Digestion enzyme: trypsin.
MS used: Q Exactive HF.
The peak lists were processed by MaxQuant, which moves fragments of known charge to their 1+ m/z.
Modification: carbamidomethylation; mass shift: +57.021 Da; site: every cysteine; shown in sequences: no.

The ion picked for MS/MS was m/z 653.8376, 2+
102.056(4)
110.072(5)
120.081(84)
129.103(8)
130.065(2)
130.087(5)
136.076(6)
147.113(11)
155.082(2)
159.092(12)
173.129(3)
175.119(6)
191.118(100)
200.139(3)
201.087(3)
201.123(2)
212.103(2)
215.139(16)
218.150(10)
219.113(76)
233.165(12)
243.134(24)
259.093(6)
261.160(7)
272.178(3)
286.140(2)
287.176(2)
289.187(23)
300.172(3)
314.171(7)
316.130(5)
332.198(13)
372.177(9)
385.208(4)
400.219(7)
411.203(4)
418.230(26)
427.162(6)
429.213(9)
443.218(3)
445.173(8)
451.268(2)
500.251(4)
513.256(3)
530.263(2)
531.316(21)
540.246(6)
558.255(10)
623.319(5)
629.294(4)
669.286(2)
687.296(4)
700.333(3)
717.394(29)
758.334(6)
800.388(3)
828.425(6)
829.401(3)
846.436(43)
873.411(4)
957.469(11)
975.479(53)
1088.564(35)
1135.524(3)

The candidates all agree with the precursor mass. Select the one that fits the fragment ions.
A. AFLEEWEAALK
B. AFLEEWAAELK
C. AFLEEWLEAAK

AFLEEWLEAAK, choice C.

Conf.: firm, 99%
Assignments:
mz,ion
191.118,a2
120.081,immonium F
219.113,b2
975.479,y8
846.436,y7
1088.564,y9
717.394,y6
418.230,y4
243.134,LE internal
289.187,y3
531.316,y5
215.139,LE-CO internal
332.198,b3
233.165,FL-CO internal
159.092,immonium W
147.113,y1
957.469,y8-H2O
558.255,LEEW internal
218.150,y2
372.177,LEE internal
429.213,EWL internal
129.103,y1-H2O
445.173,EEW internal
314.171,LEA internal
400.219,y4-H2O
261.160,FL internal
427.162,EEW-H2O internal
828.425,y7-H2O
259.093,EE internal
316.130,EW internal
130.087,y1-NH3
500.251,WLEA internal
102.056,immonium E
385.208,LEAA internal
411.203,EWL-H2O internal
300.172,WL internal
201.087,EA internal
272.178,WL-CO internal
200.139,y2-H2O
201.123,y2-NH3